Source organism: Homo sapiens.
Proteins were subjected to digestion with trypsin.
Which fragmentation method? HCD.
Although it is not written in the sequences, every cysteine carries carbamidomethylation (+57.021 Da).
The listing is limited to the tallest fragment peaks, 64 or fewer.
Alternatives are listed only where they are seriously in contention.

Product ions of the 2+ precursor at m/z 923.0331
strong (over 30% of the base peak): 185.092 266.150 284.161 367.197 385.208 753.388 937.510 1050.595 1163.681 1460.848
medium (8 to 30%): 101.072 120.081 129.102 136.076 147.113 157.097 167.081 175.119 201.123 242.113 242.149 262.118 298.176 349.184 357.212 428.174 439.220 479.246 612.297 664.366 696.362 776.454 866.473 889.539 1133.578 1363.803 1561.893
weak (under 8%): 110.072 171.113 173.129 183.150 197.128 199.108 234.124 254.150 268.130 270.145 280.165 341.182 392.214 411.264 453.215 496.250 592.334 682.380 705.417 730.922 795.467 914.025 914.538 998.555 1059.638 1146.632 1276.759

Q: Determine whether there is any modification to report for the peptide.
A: Negative.

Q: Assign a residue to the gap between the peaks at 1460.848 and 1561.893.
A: With a residue mass of 101.048, threonine (T) matches the gap of 101.045.

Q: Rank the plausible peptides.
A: PSVTPSILLALGSLFSSR
Chance of being right: 99%
Runners-up: none close

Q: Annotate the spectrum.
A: {"120.081": "immonium F", "157.097": "a2", "167.081": "b2-H2O", "171.113": "int. LG", "173.129": "int. VT-CO", "175.119": "y1", "185.092": "b2", "199.108": "int. TP", "201.123": "int. VT", "242.149": "int. ALG", "266.150": "b3-H2O", "280.165": "int. VTP-H2O", "284.161": "b3", "298.176": "int. VTP", "349.184": "y3", "357.212": "a4", "367.197": "b4-H2O", "385.208": "b4", "411.264": "int. PSIL", "496.250": "y4", "664.366": "b7-H2O", "682.380": "b7", "696.362": "y6", "730.922": "y14^2", "753.388": "y7", "795.467": "b8", "866.473": "y8", "914.025": "parent-H2O^2", "937.510": "y9", "1050.595": "y10", "1163.681": "y11", "1276.759": "y12", "1363.803": "y13", "1460.848": "y14", "1561.893": "y15"}